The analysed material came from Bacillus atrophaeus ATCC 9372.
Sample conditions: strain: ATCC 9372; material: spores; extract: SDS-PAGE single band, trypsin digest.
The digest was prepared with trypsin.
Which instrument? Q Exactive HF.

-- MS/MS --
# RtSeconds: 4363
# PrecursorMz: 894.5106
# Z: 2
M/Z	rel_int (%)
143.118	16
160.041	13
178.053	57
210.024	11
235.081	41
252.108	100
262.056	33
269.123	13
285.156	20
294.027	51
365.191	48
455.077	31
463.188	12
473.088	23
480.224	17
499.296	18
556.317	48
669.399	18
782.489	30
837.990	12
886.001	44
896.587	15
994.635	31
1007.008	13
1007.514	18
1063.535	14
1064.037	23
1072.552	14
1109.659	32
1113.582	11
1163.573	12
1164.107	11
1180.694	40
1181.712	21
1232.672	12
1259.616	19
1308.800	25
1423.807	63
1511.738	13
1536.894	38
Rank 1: NHIDKADVLLLGPQVR
Probability: 99%
Modifications: none
Calculated mass: 1787.0054 Da
Taxon: Bacillus atrophaeus
Observed mass: 1787.007 Da
Peaks accounted for: 235.08 = b2-NH3, 252.11 = b2, 365.19 = b3, 463.19 = b4-NH3, 480.22 = b4, 499.30 = y4, 556.32 = y5, 669.40 = y6, 782.49 = y7, 886.00 = prec-NH3++, 994.64 = y9, 1109.66 = y10, 1180.69 = y11, 1232.67 = b11, 1308.80 = y12, 1423.81 = y13, 1536.89 = y14